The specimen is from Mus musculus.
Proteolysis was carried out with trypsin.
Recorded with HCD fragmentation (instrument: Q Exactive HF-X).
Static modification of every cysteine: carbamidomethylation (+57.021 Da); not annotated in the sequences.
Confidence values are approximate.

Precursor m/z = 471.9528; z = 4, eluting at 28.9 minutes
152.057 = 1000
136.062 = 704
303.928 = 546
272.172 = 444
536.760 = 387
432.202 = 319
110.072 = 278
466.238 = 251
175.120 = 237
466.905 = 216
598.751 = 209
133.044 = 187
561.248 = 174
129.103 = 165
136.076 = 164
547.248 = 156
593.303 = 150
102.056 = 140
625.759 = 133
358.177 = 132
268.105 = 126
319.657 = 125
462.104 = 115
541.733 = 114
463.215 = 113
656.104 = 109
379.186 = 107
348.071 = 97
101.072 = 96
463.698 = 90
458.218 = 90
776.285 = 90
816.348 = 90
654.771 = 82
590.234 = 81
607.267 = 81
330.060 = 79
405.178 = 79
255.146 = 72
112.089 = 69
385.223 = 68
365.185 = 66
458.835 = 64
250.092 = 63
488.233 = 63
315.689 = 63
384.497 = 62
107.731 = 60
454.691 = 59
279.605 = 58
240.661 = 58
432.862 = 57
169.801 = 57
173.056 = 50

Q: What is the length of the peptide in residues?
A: Length: 14 residues.

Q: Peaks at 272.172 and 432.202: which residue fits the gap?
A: Gap: 160.030 | Match: cysteine (C) with carbamidomethylation | Residue mass: 160.031

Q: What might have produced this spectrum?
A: CERLPCHENQECPR
Confidence: confident, 99%

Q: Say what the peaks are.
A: 175.120: y1 | 272.172: y2 | 432.202: y3 | 561.248: y4 | 816.348: b6 | 541.733: b8^2+ | 598.751: b9^2+ | 255.146: y2-NH3 | 654.771: y10-H2O^2+ | 319.657: b5-H2O^2+ | 590.234: b9-NH3^2+ | 133.044: a1 | 101.072: immonium Q | 102.056: immonium E | 110.072: immonium H | 112.089: immonium R-NH3